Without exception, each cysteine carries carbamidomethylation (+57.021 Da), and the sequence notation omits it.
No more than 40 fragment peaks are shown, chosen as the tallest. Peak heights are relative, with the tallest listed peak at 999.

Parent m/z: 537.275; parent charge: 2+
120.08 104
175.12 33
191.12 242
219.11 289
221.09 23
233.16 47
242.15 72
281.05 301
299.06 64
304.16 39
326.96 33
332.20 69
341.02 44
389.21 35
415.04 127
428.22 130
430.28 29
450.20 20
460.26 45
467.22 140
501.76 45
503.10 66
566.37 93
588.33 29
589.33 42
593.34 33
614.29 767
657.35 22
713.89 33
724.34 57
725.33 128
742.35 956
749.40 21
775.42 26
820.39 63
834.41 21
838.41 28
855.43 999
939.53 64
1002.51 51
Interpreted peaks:
m/z 175.12: y1
m/z 304.16: y2
m/z 467.22: y3
m/z 614.29: y4
m/z 742.35: y5
m/z 855.43: y6
m/z 428.22: y6^2
m/z 1002.51: y7
m/z 501.76: y7^2
m/z 219.11: b2
m/z 332.20: b3
m/z 460.26: b4
m/z 450.20: y3-NH3
m/z 724.34: y5-H2O
m/z 725.33: y5-NH3
m/z 838.41: y6-NH3
m/z 191.12: a2
m/z 242.15: internal-LQ
m/z 389.21: internal-FLQ
m/z 120.08: Imm-F
Top candidate: AFLQFYER (prob. 99%)
Modifications: none
Theoretical neutral mass: 1072.5342 Da
Explained intensity: 78%
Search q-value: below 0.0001
Neutral mass: 1072.535 Da

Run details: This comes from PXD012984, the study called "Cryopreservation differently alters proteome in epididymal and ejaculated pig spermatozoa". Species sampled: Sus scrofa domesticus. Recorded for this sample: material: spermatozoa. The protease used was trypsin. Mass spectrometer used: TripleTOF 5600.